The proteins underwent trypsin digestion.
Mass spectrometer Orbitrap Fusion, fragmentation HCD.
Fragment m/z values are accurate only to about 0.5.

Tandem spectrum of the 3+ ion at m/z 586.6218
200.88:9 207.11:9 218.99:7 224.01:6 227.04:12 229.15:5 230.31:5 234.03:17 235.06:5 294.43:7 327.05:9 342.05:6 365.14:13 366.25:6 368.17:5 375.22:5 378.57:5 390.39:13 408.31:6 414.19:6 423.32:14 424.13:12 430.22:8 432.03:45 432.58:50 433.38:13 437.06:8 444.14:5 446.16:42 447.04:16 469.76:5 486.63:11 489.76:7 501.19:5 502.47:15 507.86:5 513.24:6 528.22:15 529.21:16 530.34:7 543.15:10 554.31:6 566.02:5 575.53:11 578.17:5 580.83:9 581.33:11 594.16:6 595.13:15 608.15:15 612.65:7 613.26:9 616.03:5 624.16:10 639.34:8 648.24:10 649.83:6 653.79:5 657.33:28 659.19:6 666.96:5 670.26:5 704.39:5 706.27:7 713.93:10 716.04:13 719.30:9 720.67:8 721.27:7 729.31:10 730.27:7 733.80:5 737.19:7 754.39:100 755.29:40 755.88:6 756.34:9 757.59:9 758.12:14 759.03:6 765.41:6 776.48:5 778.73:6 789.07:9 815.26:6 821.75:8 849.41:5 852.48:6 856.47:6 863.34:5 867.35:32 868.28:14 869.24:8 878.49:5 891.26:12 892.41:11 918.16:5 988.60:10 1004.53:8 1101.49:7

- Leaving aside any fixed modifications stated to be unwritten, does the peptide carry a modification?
  Negative.

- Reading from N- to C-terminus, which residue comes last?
  It is lysine (K).

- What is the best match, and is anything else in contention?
  1) DGKEINPHIPEYMSK (confidence 99%)

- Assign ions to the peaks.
  754.39	y6 or b7
446.16	b8(2+)
867.35	y7
657.33	y5 or b6
234.03	y2
608.15	y10(2+)
528.22	y4
868.28	y7 isotope
365.14	y3
891.26	b8
729.31	y12(2+)
543.15	b5
580.83	parent-H2O(3+)
821.75	y14(2+)
430.22	b4

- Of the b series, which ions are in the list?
  b4, b5 and b8.

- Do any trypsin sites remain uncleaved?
  1 left uncut: after K3.